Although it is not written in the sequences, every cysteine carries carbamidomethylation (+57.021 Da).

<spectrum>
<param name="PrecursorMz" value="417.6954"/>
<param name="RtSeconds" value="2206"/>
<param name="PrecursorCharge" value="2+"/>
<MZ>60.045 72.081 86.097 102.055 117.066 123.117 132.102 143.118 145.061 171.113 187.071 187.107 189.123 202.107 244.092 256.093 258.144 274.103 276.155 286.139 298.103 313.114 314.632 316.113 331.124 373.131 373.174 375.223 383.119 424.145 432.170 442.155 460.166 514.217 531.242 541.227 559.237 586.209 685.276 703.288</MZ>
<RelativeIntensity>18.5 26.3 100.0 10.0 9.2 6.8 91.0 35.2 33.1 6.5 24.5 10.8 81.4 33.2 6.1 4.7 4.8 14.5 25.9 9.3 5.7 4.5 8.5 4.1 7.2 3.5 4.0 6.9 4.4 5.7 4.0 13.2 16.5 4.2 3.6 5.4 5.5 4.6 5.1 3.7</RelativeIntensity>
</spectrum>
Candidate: SGEGEVSGL (0.99)
Formula: C33H55N9O16 | Monoisotopic mass: 833.3767 Da | Mass error: -0.5 ppm | Matched intensity: 84% | Cleavages seen: 7 of 8 | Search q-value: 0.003 | Neutral mass: 833.376 Da | Specificity: one end was not made by the enzyme | Order taken from the database: S1-G2
Fragment annotation:
60.045,a1
72.081,Imm-V
86.097,Imm-L/I
102.055,Imm-E
117.066,a2
132.102,y1
145.061,b2
171.113,y2-H2O
187.071,int(GE)
187.107,int(VS)
189.123,y2
244.092,int(GEG)
256.093,b3-H2O
258.144,y3-H2O
274.103,b3
276.155,y3
286.139,int(GEV)
298.103,int(EGE-H2O)
313.114,b4-H2O
316.113,int(EGE)
331.124,b4
373.174,int(GEVS)
375.223,y4
432.170,a5
442.155,b5-H2O
460.166,b5
531.242,a6
541.227,b6-H2O
559.237,b6
685.276,b8-H2O
703.288,b8

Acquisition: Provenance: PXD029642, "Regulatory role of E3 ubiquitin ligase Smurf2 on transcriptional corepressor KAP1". Sampled organism(s): Homo sapiens. Conditions of this sample: strain: HEK293T; material: cells; genotype: FLAG-KAP1 overexpression. The proteins had been digested by trypsin. Fragmentation by HCD; spectra measured on Q Exactive.